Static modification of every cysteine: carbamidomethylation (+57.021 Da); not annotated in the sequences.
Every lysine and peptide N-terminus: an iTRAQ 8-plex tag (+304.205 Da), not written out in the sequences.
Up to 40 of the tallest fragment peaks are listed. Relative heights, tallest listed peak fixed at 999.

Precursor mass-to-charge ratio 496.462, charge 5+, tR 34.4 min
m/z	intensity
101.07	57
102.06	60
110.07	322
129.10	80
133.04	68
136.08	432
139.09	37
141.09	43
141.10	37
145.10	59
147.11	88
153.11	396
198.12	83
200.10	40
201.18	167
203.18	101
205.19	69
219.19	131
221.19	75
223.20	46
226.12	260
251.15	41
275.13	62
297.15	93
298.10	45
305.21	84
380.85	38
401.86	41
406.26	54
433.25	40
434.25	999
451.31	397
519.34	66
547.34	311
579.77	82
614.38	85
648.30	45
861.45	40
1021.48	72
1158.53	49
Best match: ELPQAAGVLHHCCSYK - almost certain, 99%
Modified residues: only the fixed ones
Intensity explained: 71%
Bond coverage: 8 of 15
Neutral mass: 2477.274 Da
Order not fixed by the main ion series: P3-L9, C13-S14
Peaks accounted for:
434.25  b(1)
136.08  imm Y
451.31  y(1)
110.07  imm H
547.34  b(2)
226.12  internal PQ
297.15  internal PQA
614.38  y(2)
198.12  internal PQ-CO
579.77  y(6)^2+
1021.48  y(5)
133.04  imm C(cam)
519.34  a(2)
275.13  internal HH
102.06  imm E
101.07  imm Q
406.26  a(1)
1158.53  y(6)
298.10  internal HC
648.30  y(7)^2+
251.15  internal LH
861.45  y(4)
200.10  internal QA

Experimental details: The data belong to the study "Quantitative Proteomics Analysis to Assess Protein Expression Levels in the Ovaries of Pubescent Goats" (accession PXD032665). Organism(s): Capra hircus. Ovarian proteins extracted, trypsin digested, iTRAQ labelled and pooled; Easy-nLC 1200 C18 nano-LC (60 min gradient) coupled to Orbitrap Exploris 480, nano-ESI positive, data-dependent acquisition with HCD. Experimental condition: strain: Anhui white goat; material: ovary; itraq mix: prepubertal and pubertal ovaries. Digestion: trypsin.